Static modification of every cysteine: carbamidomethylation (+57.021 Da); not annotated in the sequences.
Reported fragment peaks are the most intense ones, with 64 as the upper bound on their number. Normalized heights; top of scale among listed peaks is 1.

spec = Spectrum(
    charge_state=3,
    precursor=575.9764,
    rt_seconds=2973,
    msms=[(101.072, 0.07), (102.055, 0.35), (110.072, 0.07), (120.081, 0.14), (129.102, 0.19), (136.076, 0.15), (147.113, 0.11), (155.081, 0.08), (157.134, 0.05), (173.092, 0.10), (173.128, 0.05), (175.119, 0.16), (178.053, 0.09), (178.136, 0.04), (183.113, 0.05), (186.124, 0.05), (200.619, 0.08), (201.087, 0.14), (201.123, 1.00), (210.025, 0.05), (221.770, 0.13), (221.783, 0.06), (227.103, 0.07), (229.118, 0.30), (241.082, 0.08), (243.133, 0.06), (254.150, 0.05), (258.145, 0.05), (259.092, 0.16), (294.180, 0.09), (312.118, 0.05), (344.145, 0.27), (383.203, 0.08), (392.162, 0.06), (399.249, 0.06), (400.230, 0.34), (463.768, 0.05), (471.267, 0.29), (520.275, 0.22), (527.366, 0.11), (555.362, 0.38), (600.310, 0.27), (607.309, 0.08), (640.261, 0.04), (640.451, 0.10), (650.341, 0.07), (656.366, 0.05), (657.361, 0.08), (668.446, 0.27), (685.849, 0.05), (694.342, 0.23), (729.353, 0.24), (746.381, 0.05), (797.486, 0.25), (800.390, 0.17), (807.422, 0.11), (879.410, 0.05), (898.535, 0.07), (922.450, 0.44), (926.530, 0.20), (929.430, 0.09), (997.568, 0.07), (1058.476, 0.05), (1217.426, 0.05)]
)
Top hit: RLTAIIEEAEEAPGAR - confident
Molecular formula: C73H124N22O26 | Calculated monoisotopic mass: 1724.9057 Da | Error: +1.0 ppm | Residues the ladder does not order: R1-T3, A4-I5, P13-A15
Interpreted peaks: 102.055 -> immonium E, 175.119 -> y1, 186.124 -> b3^2, 200.619 -> y4^2, 383.203 -> y4-NH3, 399.249 -> b7^2, 400.230 -> y4, 463.768 -> b8^2, 471.267 -> y5, 527.366 -> a5, 555.362 -> b5, 600.310 -> y6, 640.451 -> a6, 668.446 -> b6, 729.353 -> y7, 797.486 -> b7, 800.390 -> y8, 898.535 -> a8, 926.530 -> b8, 929.430 -> y9, 997.568 -> b9, 1058.476 -> y10

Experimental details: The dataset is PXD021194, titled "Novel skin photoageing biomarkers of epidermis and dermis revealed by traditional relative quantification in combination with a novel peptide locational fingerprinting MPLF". The biological material was derived from Homo sapiens. Sample conditions: material: skin epidermis. Protease for the digest: trypsin. Note that the data were acquired on Q Exactive with HCD fragmentation.